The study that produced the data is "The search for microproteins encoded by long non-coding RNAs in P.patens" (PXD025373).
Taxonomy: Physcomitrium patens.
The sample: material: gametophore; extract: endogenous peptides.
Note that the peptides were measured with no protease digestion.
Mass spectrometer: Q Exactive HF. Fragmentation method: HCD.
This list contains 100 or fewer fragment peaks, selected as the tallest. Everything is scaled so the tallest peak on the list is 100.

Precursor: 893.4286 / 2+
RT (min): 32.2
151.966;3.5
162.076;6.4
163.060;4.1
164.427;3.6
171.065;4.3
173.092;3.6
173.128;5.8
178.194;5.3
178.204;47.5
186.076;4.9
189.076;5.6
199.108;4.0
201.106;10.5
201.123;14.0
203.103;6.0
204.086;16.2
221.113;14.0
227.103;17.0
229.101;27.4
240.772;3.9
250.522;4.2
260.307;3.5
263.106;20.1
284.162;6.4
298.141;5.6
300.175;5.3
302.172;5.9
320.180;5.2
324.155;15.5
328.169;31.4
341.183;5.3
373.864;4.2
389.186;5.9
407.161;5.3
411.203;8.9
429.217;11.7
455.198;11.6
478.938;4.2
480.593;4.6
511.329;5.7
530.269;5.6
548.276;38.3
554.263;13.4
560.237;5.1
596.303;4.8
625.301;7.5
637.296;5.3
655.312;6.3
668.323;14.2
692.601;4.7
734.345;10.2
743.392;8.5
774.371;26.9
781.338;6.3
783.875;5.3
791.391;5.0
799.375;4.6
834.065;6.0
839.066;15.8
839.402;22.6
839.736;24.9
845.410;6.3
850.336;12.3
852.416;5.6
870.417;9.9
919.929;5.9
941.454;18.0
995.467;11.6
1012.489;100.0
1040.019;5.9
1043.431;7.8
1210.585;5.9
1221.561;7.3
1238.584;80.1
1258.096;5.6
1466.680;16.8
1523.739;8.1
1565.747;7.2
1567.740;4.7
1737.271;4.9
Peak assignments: 221.113: y2 +TT, 320.180: y3 +V, 548.276: y5 +PM, 774.371: y7 +PE, 845.410: y8 +A, 389.186: b3 +KME, 799.375: b8, 870.417: b9 +A, 941.454: b10 +A, 1012.489: b11 +A, 1238.584: b13 +PE, 668.323: b14^2+ +P, 1466.680: b15 +M, 1565.747: b16 +V, 203.103: y2-18, 302.172: y3-18, 530.269: y5-18, 995.467: b11-17, 1221.561: b13-17, 1210.585: a13, 173.128: int VT-28, 199.108: int EP-28, 201.106: int PM-28, 201.123: int VT, 227.103: int EP, 229.101: int PM, 298.141: int EPA, 324.155: int PEP, 328.169: int PMV, 429.217: int PMVT, 455.198: int PEPM, 554.263: int PEPMV, 655.312: int PEPMVT
Best candidate: KMEPANGAAAAPEPMVTT
Match probability: 99%
PTMs: none | Elemental formula: C75H124N20O26S2 | Calculated mass: 1784.8437 Da | Error: -0.6 ppm | Matched intensity: 60% | Taxon: Physcomitrium patens | Measured neutral mass: 1784.843 Da